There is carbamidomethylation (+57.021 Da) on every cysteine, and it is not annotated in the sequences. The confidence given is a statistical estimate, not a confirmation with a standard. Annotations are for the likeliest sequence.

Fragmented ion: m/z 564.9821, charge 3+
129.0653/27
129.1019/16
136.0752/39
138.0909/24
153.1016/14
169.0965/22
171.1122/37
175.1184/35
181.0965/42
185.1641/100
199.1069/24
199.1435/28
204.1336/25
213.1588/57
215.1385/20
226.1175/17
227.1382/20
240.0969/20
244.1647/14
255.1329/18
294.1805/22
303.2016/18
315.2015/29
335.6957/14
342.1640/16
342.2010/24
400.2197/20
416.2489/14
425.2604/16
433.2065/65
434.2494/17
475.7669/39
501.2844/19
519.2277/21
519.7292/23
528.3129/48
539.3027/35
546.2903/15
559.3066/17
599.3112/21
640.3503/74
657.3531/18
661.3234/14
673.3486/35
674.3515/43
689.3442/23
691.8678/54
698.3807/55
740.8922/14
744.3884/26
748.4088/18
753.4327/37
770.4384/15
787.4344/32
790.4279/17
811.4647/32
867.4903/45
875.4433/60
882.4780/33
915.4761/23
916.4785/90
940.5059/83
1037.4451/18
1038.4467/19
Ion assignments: 175.12 -> y1 +R | 425.26 -> y3 +LH | 539.30 -> y4 +N | 640.35 -> y5 +T | 753.43 -> y6 +I | 882.48 -> y7 +E | 740.89 -> y12^2 | 790.43 -> y13^2 +V | 213.16 -> b2 +IV | 599.31 -> b5 +DRD | 698.38 -> b6 +V | 811.46 -> b7 +I | 940.51 -> b8 +E | 185.16 -> a2 | 559.31 -> precursor-17^3 | 342.20 -> internal VIE
Possible identities: {"IVDRDVIEITNLHR": "very strong"}
Modifications: none | Molecular formula: C73H125N23O23 | Explained intensity: 33% | Bonds covered: 10 of 13 | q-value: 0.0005 | Organism: Nitrososphaera viennensis | Observed mass: 1691.924 Da | Order not shown by the fragments: D3-D5, L12-H13

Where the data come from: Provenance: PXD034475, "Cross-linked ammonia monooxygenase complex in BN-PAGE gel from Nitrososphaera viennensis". Sample from Nitrososphaera viennensis EN76. Experimental condition: strain: EN76; material: membrane protein complex (ammonia monooxygenase band); treatment: DSSO cross-linking; medium: freshwater medium with ammonium chloride and pyruvate, continuous culture; extract: DDM membrane extract, BN-PAGE band 7. Protease: trypsin. The fragmentation method was HCD, and the measurements were made on Q Exactive HF.